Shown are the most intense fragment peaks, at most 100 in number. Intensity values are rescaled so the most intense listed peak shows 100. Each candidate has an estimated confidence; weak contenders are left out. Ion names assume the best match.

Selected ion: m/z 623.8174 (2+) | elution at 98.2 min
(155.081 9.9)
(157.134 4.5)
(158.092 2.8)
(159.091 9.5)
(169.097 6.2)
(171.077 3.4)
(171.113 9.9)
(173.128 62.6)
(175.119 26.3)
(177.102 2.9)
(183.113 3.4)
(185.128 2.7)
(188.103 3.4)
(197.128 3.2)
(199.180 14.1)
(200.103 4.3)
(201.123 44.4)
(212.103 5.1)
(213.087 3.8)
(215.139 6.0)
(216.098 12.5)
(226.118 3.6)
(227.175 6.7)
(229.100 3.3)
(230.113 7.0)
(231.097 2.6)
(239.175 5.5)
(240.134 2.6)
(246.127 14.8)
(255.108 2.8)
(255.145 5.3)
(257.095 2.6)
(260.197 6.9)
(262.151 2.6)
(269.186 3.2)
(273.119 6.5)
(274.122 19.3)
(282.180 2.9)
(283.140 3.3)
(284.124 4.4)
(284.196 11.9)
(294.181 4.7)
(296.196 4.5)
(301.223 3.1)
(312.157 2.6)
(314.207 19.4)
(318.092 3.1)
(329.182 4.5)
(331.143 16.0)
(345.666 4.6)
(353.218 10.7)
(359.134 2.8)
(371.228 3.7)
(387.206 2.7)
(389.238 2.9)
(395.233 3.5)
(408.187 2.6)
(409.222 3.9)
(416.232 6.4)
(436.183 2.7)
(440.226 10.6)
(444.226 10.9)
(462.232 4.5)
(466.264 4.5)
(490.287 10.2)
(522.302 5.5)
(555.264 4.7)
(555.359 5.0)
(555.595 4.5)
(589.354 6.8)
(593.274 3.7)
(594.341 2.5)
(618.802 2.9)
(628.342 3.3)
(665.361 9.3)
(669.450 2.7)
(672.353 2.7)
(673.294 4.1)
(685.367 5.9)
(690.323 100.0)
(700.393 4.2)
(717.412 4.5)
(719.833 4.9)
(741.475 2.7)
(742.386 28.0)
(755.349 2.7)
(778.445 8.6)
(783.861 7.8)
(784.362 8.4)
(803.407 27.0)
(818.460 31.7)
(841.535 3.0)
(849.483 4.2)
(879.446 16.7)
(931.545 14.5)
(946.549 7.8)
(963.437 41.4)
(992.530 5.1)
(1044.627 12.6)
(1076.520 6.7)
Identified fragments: 175.119 (y1+) | 462.232 (y4+) | 593.274 (y5+) | 690.323 (y6+) | 345.666 (y6++) | 803.407 (y7+) | 963.437 (y8+) | 1076.520 (y9+) | 171.113 (b2+) | 284.196 (b3+) | 444.226 (b4+) | 158.092 (y1-NH3+) | 273.119 (y2-NH3+) | 673.294 (y6-NH3+) | 416.232 (a4+) | 387.206 (internal-LIC(+57.02))
Ranked matches:
  GLIC(+57.02)LPMTADR (prob. 99%)
Monoisotopic mass: 1245.6210 Da; Explained intensity: 30%; Source protein: 3,4-dihydroxy-2-butanone 4-phosphate synthase (ribB, Q5LSK6); Protein positions: 68-78; Taxon: Ruegeria pomeroyi; Neutral mass: 1245.620 Da
Likely also present: SILITQVTELK, charge 2, m/z 622.88; its peaks: 201.123 (b2+) | 260.197 (y2+) | 314.207 (b3+) | 389.238 (y3+) | 490.287 (y4+) | 589.354 (y5+) | 717.412 (y6+) | 818.460 (y7+) | 931.545 (y8+) | 1044.627 (y9+)

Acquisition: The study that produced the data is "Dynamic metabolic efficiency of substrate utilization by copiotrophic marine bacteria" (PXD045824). The study covers Alteromonas macleodii and Ruegeria pomeroyi DSS-3. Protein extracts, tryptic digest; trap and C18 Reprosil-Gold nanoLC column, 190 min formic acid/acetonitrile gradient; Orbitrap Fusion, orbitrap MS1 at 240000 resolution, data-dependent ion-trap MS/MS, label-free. Cleaved with trypsin. The mass spectrometer used for acquisition was Orbitrap Fusion.